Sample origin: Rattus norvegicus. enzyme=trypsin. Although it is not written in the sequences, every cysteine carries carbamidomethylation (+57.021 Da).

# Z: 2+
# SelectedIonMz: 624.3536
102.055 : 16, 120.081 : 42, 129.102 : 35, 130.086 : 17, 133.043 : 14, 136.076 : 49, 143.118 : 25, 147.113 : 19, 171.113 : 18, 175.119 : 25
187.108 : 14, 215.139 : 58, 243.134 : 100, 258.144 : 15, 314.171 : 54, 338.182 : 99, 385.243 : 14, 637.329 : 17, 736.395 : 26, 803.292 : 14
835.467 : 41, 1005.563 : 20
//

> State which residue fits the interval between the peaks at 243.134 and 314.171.
gap=71.037; residue=alanine (A); residue mass=71.037

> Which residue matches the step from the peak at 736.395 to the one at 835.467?
Subtraction gives 99.072, which matches the residue mass of valine (V) (99.068).

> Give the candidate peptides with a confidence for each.
LEAVVVAIDYR
Confidence: 99%

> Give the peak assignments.
243.13 (b2); 338.18 (y2); 215.14 (a2); 314.17 (b3); 136.08 (imm(Y)); 835.47 (y7); 736.40 (y6); 143.12 (int AV-CO); 175.12 (y1); 1005.56 (y9); 171.11 (int AV); 637.33 (y5); 102.06 (imm(E))

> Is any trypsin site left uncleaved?
It has none.

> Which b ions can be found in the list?
b2 and b3.